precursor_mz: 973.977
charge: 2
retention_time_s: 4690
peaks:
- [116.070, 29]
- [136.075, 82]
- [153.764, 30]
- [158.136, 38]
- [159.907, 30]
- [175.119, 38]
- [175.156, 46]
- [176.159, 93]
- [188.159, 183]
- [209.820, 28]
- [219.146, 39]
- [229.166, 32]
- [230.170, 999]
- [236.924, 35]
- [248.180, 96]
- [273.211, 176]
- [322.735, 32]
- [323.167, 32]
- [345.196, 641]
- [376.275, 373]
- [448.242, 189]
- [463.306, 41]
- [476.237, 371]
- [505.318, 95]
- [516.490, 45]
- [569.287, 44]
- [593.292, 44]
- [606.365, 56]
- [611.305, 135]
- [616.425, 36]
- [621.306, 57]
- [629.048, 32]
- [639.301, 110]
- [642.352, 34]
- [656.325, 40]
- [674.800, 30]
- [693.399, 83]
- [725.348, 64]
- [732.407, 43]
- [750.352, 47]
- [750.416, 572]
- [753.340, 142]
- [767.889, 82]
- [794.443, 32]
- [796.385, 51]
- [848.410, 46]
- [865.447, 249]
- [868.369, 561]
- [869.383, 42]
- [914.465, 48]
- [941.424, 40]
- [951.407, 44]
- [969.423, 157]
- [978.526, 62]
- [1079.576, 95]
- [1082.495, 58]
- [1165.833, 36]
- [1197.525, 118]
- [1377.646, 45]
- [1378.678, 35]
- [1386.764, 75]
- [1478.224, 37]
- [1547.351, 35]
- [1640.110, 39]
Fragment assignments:
  376.275 y1 +K(+229.16)
  505.318 y2 +E
  606.365 y3 +T
  693.399 y4 +S
  750.416 y5 +G
  865.447 y6 +N(+0.98)
  978.526 y7 +L
  1079.576 y8 +T
  345.196 b1 +(+229.16)-D
  476.237 b2 +M
  639.301 b3 +Y
  753.340 b4 +N
  868.369 b5 +D
  969.423 b6 +T
  1082.495 b7 +L
  1197.525 b8 +N(+0.98)
  732.407 y5-H2O
  848.410 y6-NH3
  951.407 b6-H2O
  448.242 a2
  611.305 a3
  725.348 a4
  941.424 a6
  136.075 immonium Y
  230.170 intact tag
Proposed peptide: (+229.16)-DMYNDTLN(+0.98)GSTEK(+229.16) (99%)
Mods: a TMT 6/10/11-plex tag on the N-terminus, deamidation on N8 and a TMT 6/10/11-plex tag on K13
Formula: C76[13C]8H133N17[15N]2O31S
Calculated mass: 1945.9345 Da
Share of listed intensity explained: 73%
Cleavages seen: 12 of 12
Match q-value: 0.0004
Organism: Homo sapiens
Neutral mass: 1945.939 Da
Residues whose order the peaks leave open: none

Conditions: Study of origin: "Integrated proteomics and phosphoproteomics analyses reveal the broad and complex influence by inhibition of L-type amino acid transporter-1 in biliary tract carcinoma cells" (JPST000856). The biological material was derived from Homo sapiens. Recorded for this sample: strain: KKU-213; material: biliary tract cancer cells; extract: whole proteome. Digestion: trypsin. Measured on Q Exactive.